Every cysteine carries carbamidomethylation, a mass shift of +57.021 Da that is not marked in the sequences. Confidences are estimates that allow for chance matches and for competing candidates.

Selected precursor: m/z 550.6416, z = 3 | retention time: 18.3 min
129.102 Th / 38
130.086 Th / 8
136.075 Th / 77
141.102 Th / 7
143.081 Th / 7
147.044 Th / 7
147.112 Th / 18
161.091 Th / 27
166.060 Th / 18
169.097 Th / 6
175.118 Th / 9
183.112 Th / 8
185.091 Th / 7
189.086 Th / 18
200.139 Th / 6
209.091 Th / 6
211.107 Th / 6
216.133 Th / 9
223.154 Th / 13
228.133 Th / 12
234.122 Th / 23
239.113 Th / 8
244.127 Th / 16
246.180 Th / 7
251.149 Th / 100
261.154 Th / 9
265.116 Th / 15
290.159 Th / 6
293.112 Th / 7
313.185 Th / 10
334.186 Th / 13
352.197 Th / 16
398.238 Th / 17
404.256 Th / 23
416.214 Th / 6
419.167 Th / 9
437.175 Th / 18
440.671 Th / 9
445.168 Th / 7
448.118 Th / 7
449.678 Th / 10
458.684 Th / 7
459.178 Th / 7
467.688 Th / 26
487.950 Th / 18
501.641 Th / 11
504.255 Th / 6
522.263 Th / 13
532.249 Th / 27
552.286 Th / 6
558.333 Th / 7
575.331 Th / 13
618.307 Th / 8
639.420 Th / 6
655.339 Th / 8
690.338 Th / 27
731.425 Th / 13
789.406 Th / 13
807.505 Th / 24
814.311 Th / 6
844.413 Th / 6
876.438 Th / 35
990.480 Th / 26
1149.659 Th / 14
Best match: TSPSKPSSAPALKPGPK
Reliability: 90%
Chemical formula: C73H124N20O23
Calculated mass: 1648.9148 Da
Precursor mass error: -7.2 ppm
Bond coverage: 6 of 16
Protein's organism: Mus musculus
Observed mass: 1648.903 Da
Order not shown by the fragments: T1-S2, P3-K5, P6-A9, P10-A11, L12-K13, P14-P16
Annotation:
y(1)-H2O+	129.102
y(1)-NH3+	130.086
y(1)+	147.112
a(2)+	161.091
b(2)+	189.086
y(4)+	398.238
y(8)++	404.256
y(15)+++	487.950
y(12)++	575.331
y(6)+	639.420
y(15)++	731.425
y(8)+	807.505
y(12)+	1149.659

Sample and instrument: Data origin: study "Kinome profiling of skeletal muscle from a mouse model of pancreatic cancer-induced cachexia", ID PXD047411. The sample material stems from Mus musculus. Conditions of this sample: strain: C57BL/6J; material: quadriceps muscle; extract: multiplexed kinase inhibitor bead enrichment. The enzyme used for digestion was trypsin. Note that the data were acquired on Q Exactive HF with HCD fragmentation.